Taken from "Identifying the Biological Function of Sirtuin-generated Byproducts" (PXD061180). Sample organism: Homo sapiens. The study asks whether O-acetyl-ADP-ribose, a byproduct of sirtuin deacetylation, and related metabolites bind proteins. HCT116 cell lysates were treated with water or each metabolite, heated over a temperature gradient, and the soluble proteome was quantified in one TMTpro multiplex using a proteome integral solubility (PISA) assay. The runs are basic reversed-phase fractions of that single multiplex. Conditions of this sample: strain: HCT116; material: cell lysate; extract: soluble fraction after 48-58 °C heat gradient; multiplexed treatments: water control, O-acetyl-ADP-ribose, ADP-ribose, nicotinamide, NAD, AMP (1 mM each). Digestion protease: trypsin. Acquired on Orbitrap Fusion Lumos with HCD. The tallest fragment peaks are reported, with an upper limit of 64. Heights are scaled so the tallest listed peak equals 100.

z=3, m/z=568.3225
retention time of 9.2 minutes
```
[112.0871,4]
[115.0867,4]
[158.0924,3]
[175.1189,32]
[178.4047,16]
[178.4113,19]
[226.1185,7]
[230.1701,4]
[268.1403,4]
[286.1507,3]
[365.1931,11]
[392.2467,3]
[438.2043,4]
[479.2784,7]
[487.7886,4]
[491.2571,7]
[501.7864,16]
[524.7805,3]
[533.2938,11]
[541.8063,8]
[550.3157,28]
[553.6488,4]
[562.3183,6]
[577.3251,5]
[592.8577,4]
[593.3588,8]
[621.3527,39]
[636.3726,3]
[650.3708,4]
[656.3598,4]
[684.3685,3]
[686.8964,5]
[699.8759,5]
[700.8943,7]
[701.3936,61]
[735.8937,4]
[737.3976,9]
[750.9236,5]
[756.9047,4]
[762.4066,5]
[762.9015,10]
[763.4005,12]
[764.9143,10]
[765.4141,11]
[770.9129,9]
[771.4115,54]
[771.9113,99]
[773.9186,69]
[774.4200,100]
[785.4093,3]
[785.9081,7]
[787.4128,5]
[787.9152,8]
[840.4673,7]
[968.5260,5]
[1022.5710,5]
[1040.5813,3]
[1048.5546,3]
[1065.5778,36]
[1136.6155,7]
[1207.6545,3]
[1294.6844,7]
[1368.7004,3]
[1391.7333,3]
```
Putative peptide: (tmtpro)-SSAAPQRPISTQR [very strong]
Molecular formula: C65[13C]7H124N22[15N]2O23
Precursor mass error: +0.6 ppm
Backbone bonds with an ion: 9 of 12
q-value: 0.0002
Protein: Microtubule-associated protein RP/EB family member 1 (MAPRE1, Q15691)
Position in protein: 156-168
Protein's organism: Homo sapiens
Precursor neutral mass: 1701.946 Da
Peptide ends: one end was not made by the enzyme
Order taken from the database: P5-R7, P8-I9
Fragment matches:
| m/z | ion |
|---|---|
| 112.0871 | imm(R-NH3) |
| 158.0924 | y1-NH3 |
| 175.1189 | y1 |
| 286.1507 | y2-NH3 |
| 392.2467 | b1 |
| 479.2784 | b2 |
| 491.2571 | y4 |
| 501.7864 | b7++ |
| 533.2938 | y9-NH3++ |
| 541.8063 | y9++ |
| 550.3157 | b3 |
| 562.3183 | prec-H2O+++ |
| 577.3251 | y10++ |
| 593.3588 | a4 |
| 621.3527 | b4 |
| 650.3708 | b10++ |
| 656.3598 | y12++ |
| 684.3685 | y6-NH3 |
| 700.8943 | b11++ |
| 701.3936 | y6 |
| 840.4673 | y7-NH3 |
| 968.5260 | y8-NH3 |
| 1065.5778 | y9-NH3 |
| 1136.6155 | y10-NH3 |
| 1207.6545 | y11-NH3 |
| 1294.6844 | y12-NH3 |